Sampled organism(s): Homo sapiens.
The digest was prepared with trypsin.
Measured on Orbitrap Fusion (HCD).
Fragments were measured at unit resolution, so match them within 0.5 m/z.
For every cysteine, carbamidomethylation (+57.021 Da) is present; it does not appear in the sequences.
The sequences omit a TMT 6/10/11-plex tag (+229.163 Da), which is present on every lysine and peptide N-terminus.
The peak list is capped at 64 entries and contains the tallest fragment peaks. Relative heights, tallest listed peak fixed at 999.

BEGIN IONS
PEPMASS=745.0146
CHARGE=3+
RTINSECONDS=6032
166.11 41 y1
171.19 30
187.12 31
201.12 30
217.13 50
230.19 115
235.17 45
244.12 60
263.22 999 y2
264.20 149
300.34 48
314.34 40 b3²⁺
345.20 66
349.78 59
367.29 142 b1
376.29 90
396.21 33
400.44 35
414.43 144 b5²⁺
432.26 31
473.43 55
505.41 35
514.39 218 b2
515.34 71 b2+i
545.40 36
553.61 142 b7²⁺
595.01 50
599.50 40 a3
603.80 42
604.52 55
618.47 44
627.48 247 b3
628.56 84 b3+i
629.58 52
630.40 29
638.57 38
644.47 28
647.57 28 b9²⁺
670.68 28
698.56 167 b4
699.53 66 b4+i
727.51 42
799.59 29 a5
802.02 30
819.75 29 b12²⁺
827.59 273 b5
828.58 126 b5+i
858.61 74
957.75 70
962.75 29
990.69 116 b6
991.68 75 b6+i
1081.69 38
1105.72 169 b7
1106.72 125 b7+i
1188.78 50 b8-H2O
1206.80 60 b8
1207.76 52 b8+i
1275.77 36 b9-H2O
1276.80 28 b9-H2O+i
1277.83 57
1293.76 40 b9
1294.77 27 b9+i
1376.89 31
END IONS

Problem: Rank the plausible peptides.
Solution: HFIAEYDTSTQDFGEPF - almost certain

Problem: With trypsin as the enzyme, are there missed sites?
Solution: Count: 0.

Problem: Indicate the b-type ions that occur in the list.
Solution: b1, b2, b3, b4, b5, b6, b7, b8, b9 and b12.

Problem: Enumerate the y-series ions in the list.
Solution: y1 and y2.

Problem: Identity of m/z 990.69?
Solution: The annotation at m/z 990.69 is b6, which stands for the first 6 residues (HFIAEY), charge 1+.